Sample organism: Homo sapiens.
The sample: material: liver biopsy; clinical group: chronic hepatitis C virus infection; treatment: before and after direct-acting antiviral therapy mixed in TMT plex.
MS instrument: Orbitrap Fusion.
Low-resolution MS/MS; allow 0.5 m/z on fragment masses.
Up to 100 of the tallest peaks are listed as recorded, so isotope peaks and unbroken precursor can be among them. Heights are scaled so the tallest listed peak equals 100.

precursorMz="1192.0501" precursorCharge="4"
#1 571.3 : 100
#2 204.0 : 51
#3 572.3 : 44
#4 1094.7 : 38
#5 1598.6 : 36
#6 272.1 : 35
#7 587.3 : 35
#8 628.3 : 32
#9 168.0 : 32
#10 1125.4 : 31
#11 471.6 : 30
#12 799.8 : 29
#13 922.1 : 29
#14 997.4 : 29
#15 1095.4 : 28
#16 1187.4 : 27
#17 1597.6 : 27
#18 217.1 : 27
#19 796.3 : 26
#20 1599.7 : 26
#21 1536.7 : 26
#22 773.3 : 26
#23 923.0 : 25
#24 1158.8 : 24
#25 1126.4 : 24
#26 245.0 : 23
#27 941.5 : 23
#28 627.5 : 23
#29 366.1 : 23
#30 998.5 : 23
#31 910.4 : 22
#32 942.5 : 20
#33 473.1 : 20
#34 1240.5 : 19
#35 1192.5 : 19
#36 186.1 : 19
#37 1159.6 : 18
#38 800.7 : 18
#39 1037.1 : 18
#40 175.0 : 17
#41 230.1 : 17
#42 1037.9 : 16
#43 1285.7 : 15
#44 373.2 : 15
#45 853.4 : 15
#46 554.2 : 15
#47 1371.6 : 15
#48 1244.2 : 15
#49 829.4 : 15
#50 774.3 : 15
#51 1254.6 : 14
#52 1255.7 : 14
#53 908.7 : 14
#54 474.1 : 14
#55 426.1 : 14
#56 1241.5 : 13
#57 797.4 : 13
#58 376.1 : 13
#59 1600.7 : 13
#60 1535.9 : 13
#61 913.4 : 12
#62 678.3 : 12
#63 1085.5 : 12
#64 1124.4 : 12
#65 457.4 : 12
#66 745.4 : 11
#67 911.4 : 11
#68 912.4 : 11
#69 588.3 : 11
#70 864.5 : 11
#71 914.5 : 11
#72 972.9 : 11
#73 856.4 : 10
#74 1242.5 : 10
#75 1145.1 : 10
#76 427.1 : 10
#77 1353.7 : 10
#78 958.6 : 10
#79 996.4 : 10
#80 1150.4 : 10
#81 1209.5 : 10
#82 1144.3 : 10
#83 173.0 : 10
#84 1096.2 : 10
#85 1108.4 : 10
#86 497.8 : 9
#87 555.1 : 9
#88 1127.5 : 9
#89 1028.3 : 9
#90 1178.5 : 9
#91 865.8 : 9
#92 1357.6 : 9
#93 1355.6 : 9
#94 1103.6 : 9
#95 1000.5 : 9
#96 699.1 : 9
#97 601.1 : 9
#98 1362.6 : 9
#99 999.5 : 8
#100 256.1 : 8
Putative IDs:
1) (+229.16)-K(+229.16)WPAPTDTGGEEDTEDQGLT(+79.97)GDEAEPFLDQSGGPGAPTTPR 0.65
2) (+229.16)-K(+229.16)WPAPTDTGGEEDT(+79.97)EDQGLTGDEAEPFLDQSGGPGAPTTPR 0.30
What each peak is under the best match:
* 175.0 = y1
* 272.1 = y2
* 373.2 = y3
* 474.1 = y4
* 571.3 = y5
* 572.3 = y5 isotope
* 587.3 = b1
* 588.3 = b1 isotope
* 628.3 = b7++
* 678.3 = b8++
* 699.1 = y7
* 745.4 = a2
* 773.3 = b2
* 774.3 = b2 isotope
* 796.3 = y8
* 797.4 = y8 isotope
* 799.8 = b11++ or y16++
* 853.4 = b3-NH3 or y9
* 864.5 = b12++
* 910.4 = y10
* 911.4 = y10 isotope
* 922.1 = b13++
* 941.5 = b4
* 997.4 = y11
* 998.5 = y11 isotope
* 1037.1 = b15++
* 1094.7 = b16++
* 1108.4 = y12-NH3
* 1125.4 = y12
* 1126.4 = y12 isotope
* 1240.5 = y13
* 1241.5 = y13 isotope
* 1254.6 = b7
* 1255.7 = b7 isotope
* 1353.7 = y14 or b21-H2O++
* 1355.6 = b8
* 1362.6 = b21++ or y27-H3PO4++
* 1597.6 = y16
* 1598.6 = b11
* 1599.7 = b11 isotope